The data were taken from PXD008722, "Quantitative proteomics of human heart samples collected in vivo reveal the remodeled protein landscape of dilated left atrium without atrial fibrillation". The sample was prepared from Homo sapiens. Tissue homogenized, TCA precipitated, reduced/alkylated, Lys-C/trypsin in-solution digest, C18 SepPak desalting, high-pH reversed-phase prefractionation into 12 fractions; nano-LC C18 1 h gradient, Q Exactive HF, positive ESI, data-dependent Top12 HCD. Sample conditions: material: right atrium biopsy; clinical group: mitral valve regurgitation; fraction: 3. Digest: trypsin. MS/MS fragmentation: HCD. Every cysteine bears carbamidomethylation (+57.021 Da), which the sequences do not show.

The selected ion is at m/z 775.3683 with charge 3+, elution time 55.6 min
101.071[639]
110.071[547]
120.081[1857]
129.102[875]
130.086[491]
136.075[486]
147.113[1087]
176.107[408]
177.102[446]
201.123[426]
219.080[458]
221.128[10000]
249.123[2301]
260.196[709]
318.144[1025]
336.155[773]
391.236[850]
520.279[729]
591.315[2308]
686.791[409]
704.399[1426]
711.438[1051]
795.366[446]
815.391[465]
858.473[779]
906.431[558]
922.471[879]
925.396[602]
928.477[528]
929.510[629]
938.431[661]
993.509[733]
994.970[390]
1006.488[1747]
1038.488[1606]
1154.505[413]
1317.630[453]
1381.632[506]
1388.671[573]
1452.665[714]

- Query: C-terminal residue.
  Lysine, K.

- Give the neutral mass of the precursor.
  The calculation (m/z − 1.00728) × 3 returns 2323.083 Da.

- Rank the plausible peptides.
  TFSLANTHADDSAAM[Oxidation]AIAEMLK
Chance of being right: 99%
Close rivals: none found

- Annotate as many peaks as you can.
  a(2)	221.128
y(5)	591.315
b(2)	249.123
imm F	120.081
y(20)-CH4SO++	1006.488
y(20)++	1038.488
y(6)	704.399
y(1)	147.113
b(3)-H2O	318.144
y(8)	922.471
y(1)-H2O	129.102
y(3)	391.236
y(8)-CH4SO	858.473
b(3)	336.155
y(9)	993.509
b(5)	520.279
y(14)	1452.665
y(2)	260.196
y(18)++	938.431
y(9)-CH4SO	929.510
y(14)-CH4SO	1388.671
y(18)-CH4SO++	906.431
imm H	110.071
y(13)	1381.632
y(1)-NH3	130.086
internal AM[Oxidation]	219.080
y(13)-CH4SO	1317.630
y(15)++	795.366
internal SL	201.123
y(19)++	994.970

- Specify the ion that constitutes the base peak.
  The ion a(2) accounts for m/z 221.128: the first 2 residues (TF), charge 1+, minus CO.

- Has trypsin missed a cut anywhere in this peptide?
  No missed cleavages.